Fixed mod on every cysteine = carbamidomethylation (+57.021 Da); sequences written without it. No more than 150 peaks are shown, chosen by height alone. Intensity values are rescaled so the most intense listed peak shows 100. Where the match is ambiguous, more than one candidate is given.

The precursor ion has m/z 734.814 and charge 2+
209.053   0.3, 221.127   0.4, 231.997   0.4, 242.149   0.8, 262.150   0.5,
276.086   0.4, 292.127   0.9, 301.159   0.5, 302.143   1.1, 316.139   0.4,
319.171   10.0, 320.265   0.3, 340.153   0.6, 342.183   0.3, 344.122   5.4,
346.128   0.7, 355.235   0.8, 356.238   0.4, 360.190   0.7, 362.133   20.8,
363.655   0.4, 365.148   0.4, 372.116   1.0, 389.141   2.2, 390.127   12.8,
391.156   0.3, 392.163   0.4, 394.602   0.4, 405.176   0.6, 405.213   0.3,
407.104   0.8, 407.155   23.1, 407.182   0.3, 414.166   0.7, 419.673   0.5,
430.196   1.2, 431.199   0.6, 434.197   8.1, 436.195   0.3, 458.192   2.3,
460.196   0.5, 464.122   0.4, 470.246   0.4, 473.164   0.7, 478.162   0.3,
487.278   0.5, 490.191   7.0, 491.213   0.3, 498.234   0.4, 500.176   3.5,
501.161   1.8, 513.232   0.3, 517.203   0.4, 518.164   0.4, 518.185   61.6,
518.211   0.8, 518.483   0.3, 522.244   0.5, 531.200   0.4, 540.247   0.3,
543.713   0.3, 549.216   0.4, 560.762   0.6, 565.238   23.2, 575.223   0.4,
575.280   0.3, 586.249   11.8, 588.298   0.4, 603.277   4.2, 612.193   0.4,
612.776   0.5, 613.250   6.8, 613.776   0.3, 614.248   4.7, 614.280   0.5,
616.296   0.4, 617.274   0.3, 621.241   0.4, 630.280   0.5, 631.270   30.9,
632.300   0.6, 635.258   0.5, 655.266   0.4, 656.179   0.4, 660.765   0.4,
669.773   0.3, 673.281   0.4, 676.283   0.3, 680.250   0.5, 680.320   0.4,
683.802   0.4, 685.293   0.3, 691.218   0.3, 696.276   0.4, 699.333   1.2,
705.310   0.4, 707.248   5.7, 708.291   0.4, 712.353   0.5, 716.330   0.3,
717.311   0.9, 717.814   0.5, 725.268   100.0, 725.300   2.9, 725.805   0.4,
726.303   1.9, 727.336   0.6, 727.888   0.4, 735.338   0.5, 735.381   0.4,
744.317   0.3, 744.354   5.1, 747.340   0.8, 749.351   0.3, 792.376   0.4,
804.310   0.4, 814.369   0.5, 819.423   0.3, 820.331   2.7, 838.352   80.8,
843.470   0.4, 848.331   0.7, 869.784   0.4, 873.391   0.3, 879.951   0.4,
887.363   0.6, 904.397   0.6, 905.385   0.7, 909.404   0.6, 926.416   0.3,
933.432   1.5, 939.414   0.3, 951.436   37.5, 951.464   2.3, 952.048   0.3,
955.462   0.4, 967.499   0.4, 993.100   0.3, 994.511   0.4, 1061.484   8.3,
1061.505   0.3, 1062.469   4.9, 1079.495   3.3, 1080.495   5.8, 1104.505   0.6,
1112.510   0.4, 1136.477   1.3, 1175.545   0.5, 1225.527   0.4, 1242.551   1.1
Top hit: (-17.03)-QDYQLLCMDGSR
ID confidence: 99%
Modifications: cyclisation to pyroglutamate on the N-terminus
Formula: C60H93N17O22S2
Calculated monoisotopic mass: 1467.6123 Da
Share of listed intensity explained: 82%
Backbone bonds with an ion: 9 of 11
Precursor neutral mass: 1467.613 Da
Fragment assignments: 209.053 (b2-H2O), 242.149 (internal-QL), 262.150 (y2), 292.127 (internal-YQ), 301.159 (y3-H2O), 302.143 (y3-NH3), 319.171 (y3), 355.235 (internal-QLL), 356.238 (internal-QLL+i), 362.133 (a3), 372.116 (b3-H2O), 390.127 (b3), 405.213 (internal-YQL), 407.104 (internal-CMD), 407.155 (internal-DYQ), 434.197 (y4), 464.122 (internal-CMDG), 490.191 (a4), 500.176 (b4-H2O), 501.161 (b4-NH3), 518.185 (b4), 540.247 (y9²⁺), 565.238 (y5), 603.277 (a5), 612.776 (y10-H2O²⁺), 631.270 (b5), 725.268 (y6), 744.354 (b6), 838.352 (y7), 887.363 (b7-NH3), 933.432 (y8-H2O), 951.436 (y8), 1061.484 (y9-H2O), 1062.469 (y9-NH3), 1079.495 (y9), 1225.527 (y10-NH3), 1242.551 (y10)

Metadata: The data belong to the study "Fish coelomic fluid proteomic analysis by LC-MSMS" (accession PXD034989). Protein digestion was performed with trypsin. Data were collected on timsTOF Pro.